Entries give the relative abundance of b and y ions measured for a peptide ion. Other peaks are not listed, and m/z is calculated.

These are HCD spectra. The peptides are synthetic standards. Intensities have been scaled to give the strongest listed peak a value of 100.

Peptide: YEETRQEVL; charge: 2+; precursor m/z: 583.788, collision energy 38
874.463   100 = y7
936.406   88 = b7
1003.505   49 = y8
745.420   43 = y6
293.113   42 = b2
132.102   21 = y1
679.305   18 = b5
807.363   16 = b6
231.170   10 = y2
1035.474   8 = b8
422.156   4 = b3
404.185   3 = b6 2+
468.707   3 = b7 2+
340.156   2 = b5 2+
488.271   2 = y4

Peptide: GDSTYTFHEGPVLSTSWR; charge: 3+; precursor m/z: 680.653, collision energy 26
840.412   100 = y14 2+
636.310   87 = y5
758.881   62 = y13 2+
749.394   52 = y6
890.936   36 = y15 2+
934.452   35 = y16 2+
549.278   24 = y4
634.823   24 = y11 2+
708.357   23 = y12 2+
173.056   18 = b2
1002.537   18 = y9
448.230   14 = y3
1131.579   10 = y10
1291.559   10 = b12
260.088   9 = b3
473.261   9 = y8 2+
848.462   8 = y7
945.515   8 = y8
1095.438   8 = b10
361.135   5 = b4
375.201   5 = y6 2+
646.283   5 = b12 2+
702.825   4 = b13 2+
175.119   3 = y1
361.198   3 = y2
524.199   3 = b5
1268.638   3 = y11
318.659   2 = y5 2+
596.749   2 = b11 2+
625.246   2 = b6
1038.416   2 = b9
1404.643   2 = b13

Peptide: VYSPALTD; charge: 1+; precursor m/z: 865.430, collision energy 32
516.266   100 = y5
263.139   20 = b2
603.298   20 = y6
348.177   19 = y3
518.261   18 = b5
350.171   14 = b3
235.092   12 = y2
631.345   12 = b6

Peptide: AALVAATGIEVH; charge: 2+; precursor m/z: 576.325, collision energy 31
797.415   100 = y8
256.166   96 = b3
726.378   51 = y7
655.341   35 = y6
896.484   35 = y9
355.234   30 = b4
554.293   28 = y5
156.077   24 = y1
255.145   22 = y2
384.188   15 = y3
143.081   14 = b2
426.271   12 = b5
897.504   11 = b10
497.272   5 = y4
1009.568   4 = y10
448.745   2 = y9 2+
505.287   1 = y10 2+
598.356   1 = b7

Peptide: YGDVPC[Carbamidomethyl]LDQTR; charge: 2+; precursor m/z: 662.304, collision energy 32
889.420   100 = y7
336.119   63 = b3
445.213   25 = y7 2+
792.367   10 = y6
404.225   9 = y3
221.092   6 = b2
632.336   6 = y5
519.252   4 = y4
988.488   4 = y8
175.119   3 = y1
1160.536   3 = y10
276.167   2 = y2
435.187   2 = b4
1103.515   2 = y9

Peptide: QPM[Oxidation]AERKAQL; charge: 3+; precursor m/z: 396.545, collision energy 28
408.240   100 = y7 2+
132.102   47 = y1
481.758   43 = y8 2+
528.766   37 = b9 2+
530.284   30 = y9 2+
464.737   17 = b8 2+
372.722   13 = y6 2+
308.200   10 = y5 2+
815.473   7 = y7
615.394   6 = y5
260.160   5 = y2
744.436   4 = y6
729.335   3 = b6
226.119   2 = b2
331.198   2 = y3

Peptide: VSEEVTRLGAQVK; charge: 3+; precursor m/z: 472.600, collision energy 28
658.862   100 = y12 2+
615.346   42 = y11 2+
550.825   14 = y10 2+
486.303   7 = y9 2+
187.108   6 = b2
436.769   4 = y8 2+
147.113   3 = y1
246.181   2 = y2
502.298   2 = y5
1170.611   2 = b11
872.531   1 = y8

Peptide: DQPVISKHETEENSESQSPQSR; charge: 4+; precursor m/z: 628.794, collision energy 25
487.262   100 = y4
574.294   94 = y5
244.093   60 = b2
789.385   57 = y7
702.353   31 = y6
754.355   28 = b13 2+
244.135   27 = y4 2+
862.392   25 = b15 2+
624.776   23 = y11 2+
797.871   19 = b14 2+
905.908   15 = b16 2+
757.028   14 = y20 3+
287.651   12 = y5 2+
262.151   11 = y2
675.971   11 = b18 3+
395.196   10 = y7 2+
632.812   10 = b11 2+
918.428   10 = y8
532.250   9 = b14 3+
1264.617   7 = b11

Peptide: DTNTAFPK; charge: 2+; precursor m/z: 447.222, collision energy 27
677.362   100 = y6
244.166   95 = y2
563.319   44 = y5
217.082   40 = b2
391.234   30 = y3
462.271   27 = y4
147.113   11 = y1
432.173   6 = b4
331.125   3 = b3
389.708   3 = y7 2+
503.210   3 = b5
339.184   2 = y6 2+
650.278   2 = b6
778.409   2 = y7

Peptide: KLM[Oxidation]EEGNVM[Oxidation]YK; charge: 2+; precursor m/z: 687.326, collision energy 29
310.176   100 = y2
457.212   57 = y3
917.440   57 = b8
985.430   57 = y8
1132.465   57 = y9
147.113   43 = y1
647.307   43 = b5
727.344   43 = y6
818.371   43 = b7
856.387   43 = y7
1064.475   43 = b9
1245.549   43 = y10
242.186   29 = b2
389.222   14 = b3
459.223   14 = b8 2+
566.736   14 = y9 2+

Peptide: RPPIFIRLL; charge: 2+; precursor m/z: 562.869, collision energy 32
968.629   100 = y8
440.779   47 = b7 2+
484.818   41 = y8 2+
611.366   29 = b5
871.576   23 = y7
497.321   21 = b8 2+
132.102   15 = y1
436.292   13 = y7 2+
464.298   12 = b4
245.186   11 = y2
724.450   11 = b6
661.440   8 = y5

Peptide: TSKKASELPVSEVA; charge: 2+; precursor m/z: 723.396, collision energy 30
629.338   100 = b12 2+
845.473   61 = b8
678.872   44 = b13 2+
521.301   33 = b10 2+
601.319   32 = y6
189.123   31 = y2
1041.594   30 = b10
564.817   24 = b11 2+
1257.668   21 = b12
471.766   16 = b9 2+
714.403   13 = y7
732.389   11 = b7
189.087   10 = b2
565.309   9 = y11 2+
1128.626   8 = b11
516.314   7 = b5
405.198   6 = y4
423.240   6 = b8 2+
445.277   6 = b4
1129.610   6 = y11
603.346   4 = b6
318.166   3 = y3
942.525   3 = b9

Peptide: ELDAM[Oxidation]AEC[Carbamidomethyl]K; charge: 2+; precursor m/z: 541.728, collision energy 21
840.323   100 = y7
507.223   99 = y4
654.259   63 = y5
420.665   49 = y7 2+
307.143   43 = y2
725.296   37 = y6
436.186   33 = y3
243.134   28 = b2
147.113   23 = y1
363.151   16 = y6 2+
477.207   9 = y8 2+
776.313   9 = b7
358.161   6 = b3
327.633   4 = y5 2+
936.344   4 = b8
429.198   3 = b4
576.233   3 = b5
647.271   2 = b6
953.407   2 = y8